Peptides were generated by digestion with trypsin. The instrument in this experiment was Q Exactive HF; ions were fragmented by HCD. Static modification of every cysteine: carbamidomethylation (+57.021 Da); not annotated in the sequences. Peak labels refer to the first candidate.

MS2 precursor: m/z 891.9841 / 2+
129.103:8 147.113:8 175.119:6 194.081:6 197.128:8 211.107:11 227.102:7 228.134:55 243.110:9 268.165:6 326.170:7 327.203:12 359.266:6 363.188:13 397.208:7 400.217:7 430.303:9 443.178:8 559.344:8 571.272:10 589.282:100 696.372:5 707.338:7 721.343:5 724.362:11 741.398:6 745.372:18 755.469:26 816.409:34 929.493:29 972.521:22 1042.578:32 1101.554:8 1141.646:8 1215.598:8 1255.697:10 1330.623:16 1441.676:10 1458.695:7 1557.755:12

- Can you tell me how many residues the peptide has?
  A total of 17 residues.

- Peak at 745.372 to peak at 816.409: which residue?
  Observed difference: 71.037. Matching residue: alanine (A). Residue mass: 71.037.

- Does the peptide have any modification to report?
  No, none to report.

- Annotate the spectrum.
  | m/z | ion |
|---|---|
| 147.11 | y1+ |
| 363.19 | y3+ |
| 589.28 | y5+ |
| 745.37 | y7+ |
| 816.41 | y8+ |
| 1141.65 | y11+ |
| 1255.70 | y12+ |
| 400.22 | b4+ |
| 129.10 | y1-H2O+ |
| 571.27 | y5-H2O+ |
| 197.13 | b2-H2O+ |
| 268.17 | b3-H2O+ |
| 228.13 | internal-VAG |
| 326.17 | internal-VPE |
| 327.20 | internal-VAGV |
| 443.18 | internal-PESE |

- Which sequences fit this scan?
    LTANQNLIVAGVPESEK | 95%